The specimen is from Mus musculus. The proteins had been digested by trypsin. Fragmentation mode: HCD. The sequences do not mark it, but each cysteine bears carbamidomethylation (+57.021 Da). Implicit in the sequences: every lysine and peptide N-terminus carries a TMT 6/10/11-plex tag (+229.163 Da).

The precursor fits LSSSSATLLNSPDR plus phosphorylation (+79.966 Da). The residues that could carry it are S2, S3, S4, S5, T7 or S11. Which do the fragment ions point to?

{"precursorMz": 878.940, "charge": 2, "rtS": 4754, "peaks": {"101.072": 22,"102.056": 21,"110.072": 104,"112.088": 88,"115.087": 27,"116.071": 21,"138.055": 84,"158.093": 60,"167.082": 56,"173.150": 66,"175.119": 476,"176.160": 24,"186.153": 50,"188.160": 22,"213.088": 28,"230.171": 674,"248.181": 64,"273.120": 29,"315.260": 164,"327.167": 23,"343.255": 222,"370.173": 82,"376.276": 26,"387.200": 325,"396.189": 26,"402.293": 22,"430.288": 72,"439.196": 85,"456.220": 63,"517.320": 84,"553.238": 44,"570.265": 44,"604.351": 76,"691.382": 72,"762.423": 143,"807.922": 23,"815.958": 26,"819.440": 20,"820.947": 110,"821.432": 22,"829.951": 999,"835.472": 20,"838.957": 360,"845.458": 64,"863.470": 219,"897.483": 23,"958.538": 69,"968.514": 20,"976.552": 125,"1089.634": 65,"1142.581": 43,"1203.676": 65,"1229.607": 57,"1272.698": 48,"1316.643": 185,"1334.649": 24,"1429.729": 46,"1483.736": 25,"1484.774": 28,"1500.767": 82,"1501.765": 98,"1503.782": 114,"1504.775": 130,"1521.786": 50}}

Compatible with b7 at 863.470, b8 at 976.552 and b9 at 1089.634: S11. Not compatible: T7. The ion evidence from b6 at 762.423, b7 at 863.470 and b8 at 976.552 matches a modified S11 and not a modification on S5. b6 at 762.423, b7 at 863.470 and b8 at 976.552: consistent with S11, not with S4. Result: site S11, LSSSSATLLNS(ph)PDR.

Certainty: confident, 99%
Peak identities: {"829.951": "prec-H3PO4^2", "230.171": "cleaved tag", "175.119": "y1", "387.200": "y3", "343.255": "b1", "863.470": "b7", "1316.643": "y13-H3PO4", "315.260": "a1", "762.423": "b6", "976.552": "b8", "112.088": "imm(R-NH3)", "439.196": "y7-NH3^2", "517.320": "b3", "370.173": "y3-NH3", "604.351": "b4", "691.382": "b5", "430.288": "b2", "958.538": "b8-H2O", "1089.634": "b9", "1203.676": "b10", "845.458": "b7-H2O", "456.220": "y4-H3PO4", "158.093": "y1-NH3", "1229.607": "y12-H3PO4", "1272.698": "b11-H3PO4", "570.265": "y5-H3PO4", "1142.581": "y11-H3PO4", "273.120": "y2-NH3", "1484.774": "b13-H3PO4", "213.088": "int(PD)", "897.483": "y8-H3PO4", "402.293": "a2", "968.514": "y9-H3PO4", "835.472": "a7"}